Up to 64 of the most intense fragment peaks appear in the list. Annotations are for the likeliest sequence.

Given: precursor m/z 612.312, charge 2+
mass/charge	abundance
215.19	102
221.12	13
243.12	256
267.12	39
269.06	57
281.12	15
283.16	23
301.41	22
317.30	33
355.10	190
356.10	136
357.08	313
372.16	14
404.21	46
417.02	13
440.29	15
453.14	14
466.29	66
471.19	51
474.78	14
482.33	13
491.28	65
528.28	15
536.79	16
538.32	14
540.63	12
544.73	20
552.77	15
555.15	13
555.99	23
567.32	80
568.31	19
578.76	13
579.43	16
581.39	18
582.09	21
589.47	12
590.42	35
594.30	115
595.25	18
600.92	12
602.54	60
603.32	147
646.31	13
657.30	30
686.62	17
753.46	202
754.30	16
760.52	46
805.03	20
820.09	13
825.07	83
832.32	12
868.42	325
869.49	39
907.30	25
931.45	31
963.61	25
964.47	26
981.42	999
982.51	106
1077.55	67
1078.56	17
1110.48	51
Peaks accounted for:
317.30 y(3)
404.21 y(4)
567.32 y(5)
753.46 y(7)
868.42 y(8)
981.42 y(9)
491.28 y(9)(2+)
1110.48 y(10)
555.99 y(10)(2+)
243.12 b(2)
471.19 b(4)
528.28 b(5)
657.30 b(6)
907.30 b(8)
1077.55 b(10)
215.19 a(2)
603.32 parent-H2O(2+)
568.31 y(5) iso1
754.30 y(7) iso1
869.49 y(8) iso1
982.51 y(9) iso1
1078.56 b(10) iso1
First choice: IEIDGEYSGIK, probability 99%
Modified residues: none
Matched intensity: 62%
Neutral mass: 1222.609 Da

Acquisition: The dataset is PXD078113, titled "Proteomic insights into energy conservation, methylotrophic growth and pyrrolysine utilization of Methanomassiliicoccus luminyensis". Species: Methanomassiliicoccus luminyensis B10. Cells harvested in early exponential phase, lysed by sonication in TE buffer; 20 µg protein separated by SDS-PAGE, in-gel tryptic digestion; Easy-nLC II with C18 column, 100 min gradient; LTQ-Orbitrap, full scan 30,000 resolution, top-5 CID in ion trap. Experimental condition: strain: B10 (DSM 25720); material: cell pellet; medium: Mpt1 medium with 16.7 mM trimethylamine; setting: anoxic batch culture, H2/CO2 80:20, 37 °C, dark; time: early exponential growth phase; extract: whole-cell protein, SDS-PAGE in-gel digest. The peptides come from proteins digested with trypsin. Fragmentation was carried out by CID, with LTQ Orbitrap as the instrument. MS2 resolution: low (0.5 m/z tolerance).